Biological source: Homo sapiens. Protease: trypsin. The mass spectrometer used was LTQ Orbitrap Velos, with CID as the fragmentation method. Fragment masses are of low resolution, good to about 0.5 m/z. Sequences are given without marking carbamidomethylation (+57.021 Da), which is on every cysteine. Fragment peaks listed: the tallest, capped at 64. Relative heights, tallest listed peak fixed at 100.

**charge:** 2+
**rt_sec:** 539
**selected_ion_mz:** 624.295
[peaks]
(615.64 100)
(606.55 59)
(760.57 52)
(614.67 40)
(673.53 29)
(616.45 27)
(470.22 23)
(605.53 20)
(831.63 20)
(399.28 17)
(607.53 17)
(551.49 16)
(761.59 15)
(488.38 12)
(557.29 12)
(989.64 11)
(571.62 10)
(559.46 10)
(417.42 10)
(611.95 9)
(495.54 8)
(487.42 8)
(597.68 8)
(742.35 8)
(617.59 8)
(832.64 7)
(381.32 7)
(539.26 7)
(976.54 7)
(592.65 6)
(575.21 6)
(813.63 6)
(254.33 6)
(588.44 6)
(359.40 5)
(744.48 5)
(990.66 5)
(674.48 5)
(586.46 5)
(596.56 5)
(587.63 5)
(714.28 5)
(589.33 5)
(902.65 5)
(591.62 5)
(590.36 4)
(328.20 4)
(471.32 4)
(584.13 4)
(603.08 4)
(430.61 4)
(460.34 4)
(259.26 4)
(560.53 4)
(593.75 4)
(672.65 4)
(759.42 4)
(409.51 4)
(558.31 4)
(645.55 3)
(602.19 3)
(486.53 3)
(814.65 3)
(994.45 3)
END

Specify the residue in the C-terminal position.
Lysine, K.

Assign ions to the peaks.
254.33 = y2 | 259.26 = b2 | 328.20 = b3-H2O | 399.28 = b4-H2O | 417.42 = y3 or b4 | 460.34 = a5 | 470.22 = b5-H2O | 471.32 = b5-H2O M+1 | 488.38 = b5 or y4 | 495.54 = y11^2 | 557.29 = b6-H2O | 558.31 = b6-H2O M+1 | 559.46 = y5 | 560.53 = y5 M+1 | 615.64 = parent-H2O^2 | 673.53 = y7 | 674.48 = y7 M+1 | 760.57 = y8 | 761.59 = y8 M+1 | 831.63 = y9 | 832.64 = y9 M+1 | 902.65 = y10 | 976.54 = b11-H2O | 989.64 = y11 | 990.66 = y11 M+1

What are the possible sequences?
EESAASGGAAYTK[+6.0201]
Confidence: 0.99

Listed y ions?
y2, y5, y7, y8, y9, y10 and y11.

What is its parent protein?
Thyroid hormone receptor-associated protein 3 (THRAP3, Q9Y2W1), residues 334 to 346.